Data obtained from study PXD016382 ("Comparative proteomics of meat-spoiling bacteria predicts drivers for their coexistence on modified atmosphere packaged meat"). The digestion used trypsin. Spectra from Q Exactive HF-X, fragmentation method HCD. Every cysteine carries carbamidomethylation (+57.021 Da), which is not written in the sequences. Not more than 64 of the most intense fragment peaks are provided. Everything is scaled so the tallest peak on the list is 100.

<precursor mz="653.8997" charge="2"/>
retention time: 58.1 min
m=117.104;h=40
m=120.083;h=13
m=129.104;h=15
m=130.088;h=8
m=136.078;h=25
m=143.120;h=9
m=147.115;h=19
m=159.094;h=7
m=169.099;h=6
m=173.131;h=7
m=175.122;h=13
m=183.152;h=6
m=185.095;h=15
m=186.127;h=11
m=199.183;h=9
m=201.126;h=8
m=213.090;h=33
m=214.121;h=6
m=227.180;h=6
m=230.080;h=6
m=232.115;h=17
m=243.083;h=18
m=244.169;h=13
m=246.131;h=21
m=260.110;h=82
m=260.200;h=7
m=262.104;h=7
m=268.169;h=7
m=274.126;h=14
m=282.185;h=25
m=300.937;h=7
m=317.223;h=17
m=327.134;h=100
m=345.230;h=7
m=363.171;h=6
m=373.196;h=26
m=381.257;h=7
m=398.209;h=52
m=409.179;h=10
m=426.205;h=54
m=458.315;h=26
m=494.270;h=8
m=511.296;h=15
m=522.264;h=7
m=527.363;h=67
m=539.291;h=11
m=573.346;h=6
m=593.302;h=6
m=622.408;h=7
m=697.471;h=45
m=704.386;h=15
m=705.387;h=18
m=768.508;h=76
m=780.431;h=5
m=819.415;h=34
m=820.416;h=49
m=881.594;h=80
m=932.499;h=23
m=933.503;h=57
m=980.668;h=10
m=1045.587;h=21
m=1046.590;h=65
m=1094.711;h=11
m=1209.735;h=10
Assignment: PDNVLAGLPIGIK
Chance of being right: 99%
Not ruled out: none
Modifications: none
Calculated monoisotopic mass: 1305.7656 Da
Mass error: +14.7 ppm
Share of listed intensity explained: 50%
Backbone bonds with an ion: 10 of 12
Protein: Glutamyl-tRNA(Gln) amidotransferase subunit A (gatA, A0A1D2L951)
Protein positions: 65-77
Protein's organism: Brochothrix thermosphacta
Measured neutral mass: 1305.785 Da
Termini: one end was not made by the enzyme
Order taken from the database: G7-L8, P9-I10
Assignments: 129.10 [y1-H2O]; 130.09 [y1-NH3]; 147.12 [y1]; 185.10 [a2]; 186.13 [int NV-CO]; 213.09 [b2]; 214.12 [int NV]; 230.08 [int DN]; 260.20 [y2]; 268.17 [int GLP]; 317.22 [y3]; 327.13 [b3]; 381.26 [int GLPI]; 398.21 [a4]; 409.18 [b4-NH3]; 426.21 [b4]; 511.30 [a5]; 522.26 [b5-NH3]; 527.36 [y5]; 539.29 [b5]; 593.30 [b6-NH3]; 697.47 [y7]; 768.51 [y8]; 780.43 [b8]; 881.59 [y9]; 980.67 [y10]; 1094.71 [y11]; 1209.74 [y12]